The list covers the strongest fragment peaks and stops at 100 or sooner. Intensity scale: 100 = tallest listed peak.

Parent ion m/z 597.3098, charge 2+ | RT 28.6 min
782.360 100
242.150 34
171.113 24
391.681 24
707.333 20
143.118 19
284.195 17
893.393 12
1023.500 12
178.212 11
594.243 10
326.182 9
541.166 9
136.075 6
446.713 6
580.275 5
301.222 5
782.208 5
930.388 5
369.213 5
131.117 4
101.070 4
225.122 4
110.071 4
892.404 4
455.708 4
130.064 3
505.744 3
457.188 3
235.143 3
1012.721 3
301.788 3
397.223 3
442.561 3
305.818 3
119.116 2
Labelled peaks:
m/z 326.182: y3 +HLG
m/z 397.223: y4 +A
m/z 782.360: y7 +PC[+57.0215]Q
m/z 391.681: y7(2+)
m/z 455.708: y8(2+) +Q
m/z 1023.500: y9 +L
m/z 171.113: b2 +AV
m/z 284.195: b3 +L
m/z 893.393: y8-17
m/z 143.118: a2
m/z 242.150: int(LQ)
m/z 457.188: int(PC[+57.0215]QA)
m/z 594.243: int(PC[+57.0215]QAH)
m/z 101.070: Q immonium
m/z 110.071: H immonium
Assignment: AVLQPC[+57.0215]QAHLG [99%]
Molecular formula: C51H84N16O15S; Mass error: +2.3 ppm; Explained intensity: 72%; Cleavages seen: 5 of 10; Observed mass: 1192.605 Da

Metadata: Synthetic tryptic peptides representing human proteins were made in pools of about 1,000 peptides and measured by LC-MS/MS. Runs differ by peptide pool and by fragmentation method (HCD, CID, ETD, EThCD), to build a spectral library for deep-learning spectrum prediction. Sample details: run type: standard; material: synthetic tryptic peptide pool. These are HCD spectra acquired on Orbitrap Fusion ETD. Sample: chemically synthesised peptides.